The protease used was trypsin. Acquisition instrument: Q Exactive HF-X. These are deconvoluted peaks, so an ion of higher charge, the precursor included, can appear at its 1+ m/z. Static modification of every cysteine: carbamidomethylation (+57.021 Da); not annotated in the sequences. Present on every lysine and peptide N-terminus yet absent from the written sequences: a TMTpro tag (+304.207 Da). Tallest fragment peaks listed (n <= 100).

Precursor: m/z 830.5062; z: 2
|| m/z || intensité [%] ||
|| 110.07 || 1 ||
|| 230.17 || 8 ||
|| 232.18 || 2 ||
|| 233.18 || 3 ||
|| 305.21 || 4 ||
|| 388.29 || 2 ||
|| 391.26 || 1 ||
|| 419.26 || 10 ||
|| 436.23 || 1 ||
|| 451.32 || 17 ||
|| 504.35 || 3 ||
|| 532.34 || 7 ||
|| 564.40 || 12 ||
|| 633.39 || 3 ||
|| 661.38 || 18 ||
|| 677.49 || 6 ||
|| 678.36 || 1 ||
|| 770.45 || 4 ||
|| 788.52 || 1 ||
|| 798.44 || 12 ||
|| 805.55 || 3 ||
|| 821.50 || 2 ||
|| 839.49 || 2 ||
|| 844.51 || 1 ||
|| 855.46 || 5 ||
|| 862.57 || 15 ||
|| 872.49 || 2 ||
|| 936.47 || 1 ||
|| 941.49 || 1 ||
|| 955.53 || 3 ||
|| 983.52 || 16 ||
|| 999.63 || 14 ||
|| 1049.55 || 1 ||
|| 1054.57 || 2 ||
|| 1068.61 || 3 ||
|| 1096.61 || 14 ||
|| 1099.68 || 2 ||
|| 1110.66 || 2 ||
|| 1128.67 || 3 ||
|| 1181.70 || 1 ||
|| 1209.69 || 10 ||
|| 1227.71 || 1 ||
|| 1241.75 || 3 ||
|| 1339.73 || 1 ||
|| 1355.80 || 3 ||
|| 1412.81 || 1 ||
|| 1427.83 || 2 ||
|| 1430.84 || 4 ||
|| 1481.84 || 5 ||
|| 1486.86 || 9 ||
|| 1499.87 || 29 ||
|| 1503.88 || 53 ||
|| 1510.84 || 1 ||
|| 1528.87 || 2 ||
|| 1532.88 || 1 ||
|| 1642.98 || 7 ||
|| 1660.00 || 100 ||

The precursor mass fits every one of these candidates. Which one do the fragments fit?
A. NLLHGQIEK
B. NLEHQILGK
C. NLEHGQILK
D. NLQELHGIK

NLEHGQILK (C). Count of matched b and y ions: 8 for A, 10 for B, 16 for C and 8 for D.

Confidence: very strong
Explained peaks: 110.07 [immonium H]; 305.21 [intact tag]; 391.26 [a1]; 419.26 [b1]; 436.23 [internal HGQI]; 451.32 [y1]; 504.35 [a2]; 532.34 [b2]; 564.40 [y2]; 633.39 [a3]; 661.38 [b3]; 677.49 [y3]; 770.45 [a4]; 788.52 [y4-NH3]; 798.44 [b4]; 805.55 [y4]; 821.50 [parent-H2O²⁺]; 855.46 [b5]; 862.57 [y5]; 955.53 [a6]; 983.52 [b6]; 999.63 [y6]; 1068.61 [a7]; 1096.61 [b7]; 1110.66 [y7-H2O]; 1128.67 [y7]; 1181.70 [a8]; 1209.69 [b8]; 1241.75 [y8]; 1660.00 [parent]